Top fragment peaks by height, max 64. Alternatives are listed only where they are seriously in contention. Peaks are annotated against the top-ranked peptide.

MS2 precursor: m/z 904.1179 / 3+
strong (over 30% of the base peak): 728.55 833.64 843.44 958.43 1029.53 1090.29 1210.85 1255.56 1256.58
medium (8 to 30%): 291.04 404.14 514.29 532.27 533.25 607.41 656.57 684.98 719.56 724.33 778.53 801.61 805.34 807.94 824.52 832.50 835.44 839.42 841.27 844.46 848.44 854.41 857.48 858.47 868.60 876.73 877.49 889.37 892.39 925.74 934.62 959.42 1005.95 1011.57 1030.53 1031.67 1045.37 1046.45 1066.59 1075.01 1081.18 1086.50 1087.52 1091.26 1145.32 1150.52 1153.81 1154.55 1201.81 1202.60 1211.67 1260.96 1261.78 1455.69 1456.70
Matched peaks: 291.04: y3; 404.14: y4; 532.27: y5; 843.44: y8; 958.43: y9; 1045.37: y10; 1255.56: y12; 607.41: b3; 857.48: b5; 1029.53: b7; 1086.50: b8; 1455.69: b12; 728.55: b12^2; 833.64: b14^2; 934.62: b16^2; 1090.29: b19^2; 1154.55: b20^2; 1210.85: b21^2; 839.42: b5-H2O; 1011.57: b7-H2O; 719.56: b12-H2O^2; 824.52: b14-H2O^2; 1081.18: b19-H2O^2; 1201.81: b21-H2O^2; 533.25: y5 M+1; 844.46: y8 M+1; 858.47: b5 M+1; 959.42: y9 M+1; 1030.53: b7 M+1; 1046.45: y10 M+1; 1087.52: b8 M+1; 1256.58: y12 M+1; 1456.70: b12 M+1
Possible identities: {"(tmt)-YTLSYTAGPQGSPLSDPDVQITGN": 0.90}
PTMs: a TMT 6/10/11-plex tag on the N-terminus; Formula: C116[13C]4H185N28[15N]O42; Calculated mass: 2709.3336 Da; Error: -0.7 ppm; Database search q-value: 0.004; Protein: Basement membrane-specific heparan sulfate proteoglycan core protein (HSPG2, P98160); Protein's organism: Homo sapiens; Cleavage: one end was not made by the enzyme; Residues whose order the peaks leave open: Y1-L3, S4-Y5, T6-A7, P9-S12, P13-L14, P17-V19, T22-N24

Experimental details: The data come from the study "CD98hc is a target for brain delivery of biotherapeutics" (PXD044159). Sample: Homo sapiens. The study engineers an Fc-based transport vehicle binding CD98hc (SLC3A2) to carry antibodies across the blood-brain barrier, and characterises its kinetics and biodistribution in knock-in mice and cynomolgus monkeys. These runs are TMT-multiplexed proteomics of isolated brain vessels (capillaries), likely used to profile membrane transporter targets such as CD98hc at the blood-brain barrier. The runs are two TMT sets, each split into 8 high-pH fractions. Digested with trypsin. Acquisition: CID on Orbitrap Fusion. Fragment m/z values are accurate only to about 0.5.